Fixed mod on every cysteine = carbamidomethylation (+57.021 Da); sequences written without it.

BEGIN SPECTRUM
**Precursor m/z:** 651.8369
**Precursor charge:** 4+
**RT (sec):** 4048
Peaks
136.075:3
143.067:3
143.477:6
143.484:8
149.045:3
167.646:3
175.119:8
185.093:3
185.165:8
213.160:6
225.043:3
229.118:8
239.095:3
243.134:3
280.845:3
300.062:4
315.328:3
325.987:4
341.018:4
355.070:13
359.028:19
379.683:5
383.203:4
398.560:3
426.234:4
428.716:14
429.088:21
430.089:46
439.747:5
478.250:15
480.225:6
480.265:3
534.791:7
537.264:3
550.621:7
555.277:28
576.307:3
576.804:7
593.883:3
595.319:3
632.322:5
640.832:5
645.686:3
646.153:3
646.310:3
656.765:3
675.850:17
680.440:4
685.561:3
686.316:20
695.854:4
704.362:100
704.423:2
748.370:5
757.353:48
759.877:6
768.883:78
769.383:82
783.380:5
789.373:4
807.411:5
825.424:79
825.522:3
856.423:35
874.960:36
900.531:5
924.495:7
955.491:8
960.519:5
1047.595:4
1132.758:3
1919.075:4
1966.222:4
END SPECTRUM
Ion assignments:
imm(Y) 136.075
y1 175.119
b2 185.093
internal-VL-CO 185.165
internal-VL 213.160
internal-LE 243.134
y6++ 383.203
b4 426.234
y7++ 439.747
b5-H2O 537.264
y14+++ 550.621
b5 555.277
y9++ 576.307
y11++ 675.850
b6 686.316
y12-NH3++ 695.854
y12++ 704.362
y6-NH3 748.370
b7 757.353
y13-H2O++ 759.877
y13++ 768.883
y13++ 13C 769.383
y21+++ 807.411
y14++ 825.424
b8 856.423
y15++ 874.960
y16++ 924.495
b9 955.491
Proposed sequence: [Delta:H(2)C(2)]-ASIQEMAVVLEGAQCIIGYRVDR
ID confidence: 80%
Runners-up: n/a
Precursor neutral mass: 2603.318 Da

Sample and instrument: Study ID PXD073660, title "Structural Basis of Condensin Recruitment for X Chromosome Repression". The sample was prepared from Caenorhabditis elegans. Recorded for this sample: treatment: BS3 cross-linking; dose: 0.5 mM BS3; extract: in-gel trypsin digest of cross-linked bands. The peptides come from proteins digested with trypsin. The mass spectrometer was Orbitrap Ascend.